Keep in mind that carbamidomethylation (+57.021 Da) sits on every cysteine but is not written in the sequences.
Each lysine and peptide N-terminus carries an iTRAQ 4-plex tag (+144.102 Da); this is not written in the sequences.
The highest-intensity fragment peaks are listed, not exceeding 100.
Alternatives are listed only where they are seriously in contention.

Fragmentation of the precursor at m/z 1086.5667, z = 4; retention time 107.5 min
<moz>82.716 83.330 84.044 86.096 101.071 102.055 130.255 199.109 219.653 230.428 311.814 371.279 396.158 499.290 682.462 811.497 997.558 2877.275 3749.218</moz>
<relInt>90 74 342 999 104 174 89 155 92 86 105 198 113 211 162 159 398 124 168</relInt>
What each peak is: 371.279 is b2, 682.462 is b5, 811.497 is b6, 997.558 is b8, 199.109 is PT internal, 84.044 is E-H2O immonium, 86.096 is L/I immonium, 101.071 is Q immonium, 102.055 is E immonium
Peptide call: IIPTLEEGLQLPSPTATSQLPLESDAVECLNYQHYK
Confidence: possible

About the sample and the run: The study profiles the whole proteomes of 7 Helicobacter pylori strains by LC-MS/MS. It searches the data against a non-redundant tryptic peptide database built from 52 sequenced H. pylori genomes, so that strains without a sequenced genome can also be analysed. Strains are clustered by proteome profile and compared with genome-based clustering, and phosphorylation sites are identified. Sample conditions: organism: Helicobacter pylori. Protease for the digest: trypsin.